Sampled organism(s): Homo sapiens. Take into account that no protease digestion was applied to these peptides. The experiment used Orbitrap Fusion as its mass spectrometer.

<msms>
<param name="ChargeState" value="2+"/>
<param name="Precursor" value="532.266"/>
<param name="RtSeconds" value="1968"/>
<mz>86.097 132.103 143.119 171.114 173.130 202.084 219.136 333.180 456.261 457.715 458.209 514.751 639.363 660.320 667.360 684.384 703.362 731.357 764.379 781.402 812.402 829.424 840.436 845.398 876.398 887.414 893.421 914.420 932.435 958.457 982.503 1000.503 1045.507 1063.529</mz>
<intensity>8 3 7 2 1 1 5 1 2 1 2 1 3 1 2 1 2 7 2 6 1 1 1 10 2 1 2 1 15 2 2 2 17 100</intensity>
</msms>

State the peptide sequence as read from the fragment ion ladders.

Converting the precursor at m/z 532.266 (2+) to neutral mass gives 1062.517 Da.

Reading the y ions from the C-terminus, with water plus a proton (19.018) as the start:
y1 132.103: +113.085 = L/I
y2 219.136: +87.033 = S
y3 333.180: +114.044 = N
y? 764.379: +431.199 = a gap of unknown composition
y? 893.421: +129.042 = E
How far from the last y ion to MH+? 170.10 = perhaps A + V, or G + L/I (order unknown)

b series from the N-terminal end, starting value H+ (1.007):
b2 171.114: +170.107 = perhaps A + V, or G + L/I (order unknown)
b4 456.261: +285.147 = perhaps E + R, or V + W (order unknown)
b6 660.320: +204.059 = perhaps C + T, or G + M(+15.99) (order unknown)
b7 731.357: +71.037 = A
b8 845.398: +114.041 = N
b9 932.435: +87.037 = S
(MH+ - H2O) less the final b ion: 113.08 = L/I

Given the precursor mass, the b ion at 456.261 and the y ion at 764.379 break bonds that are 156.11 apart: R

Together the steps give [170.107]ER[204.059]ANSL, with each open stretch written as its mass. L stands for leucine or isoleucine, which have the same mass.

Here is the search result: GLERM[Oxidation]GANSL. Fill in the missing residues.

170.107 Da is GL, whose residues add up to 170.106.
204.059 Da is M[Oxidation]G, whose residues add up to 204.057.
Peptide mass: 1062.513 Da (calculated).

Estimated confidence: secure
Identified fragments: 86.097 imm(L/I); 132.103 y1; 143.119 a2; 171.114 b2; 219.136 y2; 333.180 y3; 456.261 b4; 457.715 b9-18^2; 458.209 b9-17^2; 660.320 b6; 667.360 b7-64; 703.362 a7; 731.357 b7; 764.379 y7; 781.402 b8-64; 829.424 y8-64; 845.398 b8; 876.398 y8-17; 893.421 y8; 914.420 b9-18; 932.435 b9; 1063.529 precursor